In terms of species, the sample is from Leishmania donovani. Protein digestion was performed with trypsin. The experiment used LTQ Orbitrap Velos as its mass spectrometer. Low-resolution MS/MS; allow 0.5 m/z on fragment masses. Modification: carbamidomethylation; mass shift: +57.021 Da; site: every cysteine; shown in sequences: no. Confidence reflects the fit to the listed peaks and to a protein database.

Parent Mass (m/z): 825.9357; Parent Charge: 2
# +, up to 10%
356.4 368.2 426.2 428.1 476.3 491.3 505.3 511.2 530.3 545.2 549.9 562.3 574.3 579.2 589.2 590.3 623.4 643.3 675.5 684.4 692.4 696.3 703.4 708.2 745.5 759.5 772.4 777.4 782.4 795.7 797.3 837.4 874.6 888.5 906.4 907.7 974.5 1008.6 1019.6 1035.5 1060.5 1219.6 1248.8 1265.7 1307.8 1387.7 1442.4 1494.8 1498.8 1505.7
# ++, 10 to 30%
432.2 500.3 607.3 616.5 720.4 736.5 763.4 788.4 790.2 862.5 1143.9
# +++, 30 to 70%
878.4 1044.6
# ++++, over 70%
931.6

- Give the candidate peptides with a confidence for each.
  YSQEVIGEEALSVVK, 99%

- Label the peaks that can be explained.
  y4 432.2, b4-NH3 491.3, a5 579.2, b5-NH3 590.3, b5 607.3, y6 616.5, b6-NH3 703.4, b6 720.4, y7 745.5, b7-H2O 759.5, b7 777.4, y8 874.6, b8-H2O 888.5, b8 906.4, y9 931.6, b9 1035.5, y10 1044.6, y11 1143.9, b11 1219.6, b13-H2O 1387.7

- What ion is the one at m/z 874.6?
  At m/z 874.6 the ion is y8, which denotes the last 8 residues (EEALSVVK), charge 1+.

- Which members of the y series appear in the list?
  y4, y6, y7, y8, y9, y10 and y11.

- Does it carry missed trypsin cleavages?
  Missed cleavages: none.